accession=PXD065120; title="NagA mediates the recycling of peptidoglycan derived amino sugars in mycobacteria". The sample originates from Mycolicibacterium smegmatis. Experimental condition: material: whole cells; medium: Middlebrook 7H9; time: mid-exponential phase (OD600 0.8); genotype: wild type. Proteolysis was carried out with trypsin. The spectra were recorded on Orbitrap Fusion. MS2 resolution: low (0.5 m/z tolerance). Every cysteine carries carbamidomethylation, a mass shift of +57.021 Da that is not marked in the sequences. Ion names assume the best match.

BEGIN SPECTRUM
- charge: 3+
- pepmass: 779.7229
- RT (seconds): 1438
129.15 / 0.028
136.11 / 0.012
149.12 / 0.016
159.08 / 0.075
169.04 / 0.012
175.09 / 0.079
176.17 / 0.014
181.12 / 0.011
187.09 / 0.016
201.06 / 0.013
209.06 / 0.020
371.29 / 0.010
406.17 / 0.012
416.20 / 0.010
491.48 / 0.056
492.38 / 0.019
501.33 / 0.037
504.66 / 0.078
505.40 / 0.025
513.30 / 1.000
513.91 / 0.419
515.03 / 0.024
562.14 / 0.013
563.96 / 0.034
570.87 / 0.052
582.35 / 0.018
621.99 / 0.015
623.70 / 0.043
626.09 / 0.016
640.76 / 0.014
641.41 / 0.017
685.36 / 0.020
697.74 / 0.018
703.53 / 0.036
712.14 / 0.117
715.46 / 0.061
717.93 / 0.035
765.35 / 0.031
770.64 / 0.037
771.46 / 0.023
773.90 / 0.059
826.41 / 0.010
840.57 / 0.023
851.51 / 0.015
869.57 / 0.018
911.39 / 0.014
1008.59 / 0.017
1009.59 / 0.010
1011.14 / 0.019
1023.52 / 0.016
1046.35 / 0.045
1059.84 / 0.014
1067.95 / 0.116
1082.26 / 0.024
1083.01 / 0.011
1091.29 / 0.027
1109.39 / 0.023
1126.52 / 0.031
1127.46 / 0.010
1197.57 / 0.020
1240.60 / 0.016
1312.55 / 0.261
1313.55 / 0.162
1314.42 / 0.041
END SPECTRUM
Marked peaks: 175.09 y1 +R; 501.33 y4 +PTQ; 513.30 y9^2; 570.87 y10^2 +D; 717.93 y20^3; 1197.57 b12; 1312.55 b13 +D; 1082.26 b21^2; 1067.95 y20-NH3^2; 159.08 a2; 712.14 y20-NH3^3 or y20-H2O^3; 773.90 prec-H2O^3; 1313.55 b13 isotope
Peptide call: SVPGEREQGAGEDPATVRPTQR
Assignment confidence: high
Modifications: none
Share of listed intensity explained: 57%
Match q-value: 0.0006
Species: Mycolicibacterium smegmatis
Neutral mass: 2336.147 Da
Residues the ladder does not order: S1-V2, P3-E12, P14-R18, P19-Q21